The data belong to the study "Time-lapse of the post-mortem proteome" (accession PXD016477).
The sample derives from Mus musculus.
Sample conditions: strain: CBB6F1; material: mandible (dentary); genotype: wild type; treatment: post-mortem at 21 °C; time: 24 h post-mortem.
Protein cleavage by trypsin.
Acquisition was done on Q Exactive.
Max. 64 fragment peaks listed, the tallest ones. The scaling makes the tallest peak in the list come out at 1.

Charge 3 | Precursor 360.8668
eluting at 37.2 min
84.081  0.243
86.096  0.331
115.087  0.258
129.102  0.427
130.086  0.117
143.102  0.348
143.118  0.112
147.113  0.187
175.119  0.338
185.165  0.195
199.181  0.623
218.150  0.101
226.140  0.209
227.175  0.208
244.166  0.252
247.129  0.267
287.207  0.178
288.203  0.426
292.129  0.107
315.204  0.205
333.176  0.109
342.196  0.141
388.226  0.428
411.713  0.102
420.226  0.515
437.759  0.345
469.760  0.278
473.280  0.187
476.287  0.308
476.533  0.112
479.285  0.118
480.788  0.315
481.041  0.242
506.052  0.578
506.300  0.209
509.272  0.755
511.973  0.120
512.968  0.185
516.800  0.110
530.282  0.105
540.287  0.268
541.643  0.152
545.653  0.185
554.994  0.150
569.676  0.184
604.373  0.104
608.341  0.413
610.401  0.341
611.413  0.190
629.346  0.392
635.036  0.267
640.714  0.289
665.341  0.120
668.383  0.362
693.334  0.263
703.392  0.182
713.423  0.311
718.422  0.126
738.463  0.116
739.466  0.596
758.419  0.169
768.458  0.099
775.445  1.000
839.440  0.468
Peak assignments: 775.445 is y7-CH4SO, 420.226 is y7²⁺, 839.440 is y7, 388.226 is y7-CH4SO²⁺, 129.102 is y1-H2O, 668.383 is y5, 437.759 is y8-CH4SO²⁺, 476.287 is y4-CH4SO, 469.760 is y8²⁺, 540.287 is y4, 115.087 is a2, 84.081 is imm K-NH3, 147.113 is y1, 718.422 is y6-CH4SO, 130.086 is y1-NH3, 411.713 is y7-NH3²⁺
Peptide call: AAVGNKM[Oxidation]FVK, high, 90%
PTMs: oxidation on M7; Calculated monoisotopic mass: 1079.5798 Da; Precursor mass error: -1.1 ppm; Share of listed intensity explained: 32%; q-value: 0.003; Precursor neutral mass: 1079.579 Da